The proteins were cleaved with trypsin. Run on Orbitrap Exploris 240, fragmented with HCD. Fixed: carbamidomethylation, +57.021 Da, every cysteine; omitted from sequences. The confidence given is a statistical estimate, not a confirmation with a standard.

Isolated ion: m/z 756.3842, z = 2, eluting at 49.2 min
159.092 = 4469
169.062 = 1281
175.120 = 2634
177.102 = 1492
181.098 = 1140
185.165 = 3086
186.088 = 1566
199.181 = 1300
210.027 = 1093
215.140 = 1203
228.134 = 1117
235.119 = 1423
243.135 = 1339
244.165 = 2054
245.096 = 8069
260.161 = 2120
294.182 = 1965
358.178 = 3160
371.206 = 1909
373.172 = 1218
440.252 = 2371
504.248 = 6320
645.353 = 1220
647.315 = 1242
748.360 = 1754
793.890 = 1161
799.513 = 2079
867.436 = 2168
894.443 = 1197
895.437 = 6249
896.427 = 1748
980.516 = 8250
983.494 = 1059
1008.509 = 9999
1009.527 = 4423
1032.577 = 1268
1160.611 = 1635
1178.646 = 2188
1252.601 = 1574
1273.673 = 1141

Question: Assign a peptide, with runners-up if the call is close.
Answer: RVDFETFLPM[+15.9949]LQ (firm)

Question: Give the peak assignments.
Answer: {"y2-NH3": 243.14, "y2": 260.16, "internal-LPM[+15.9949]": 358.18, "b3": 371.21, "y4-CH4SO": 440.25, "y4": 504.25, "b5": 647.32, "b6": 748.36, "a7": 867.44, "b7": 895.44, "a8": 980.52, "b8": 1008.51, "b10": 1252.60}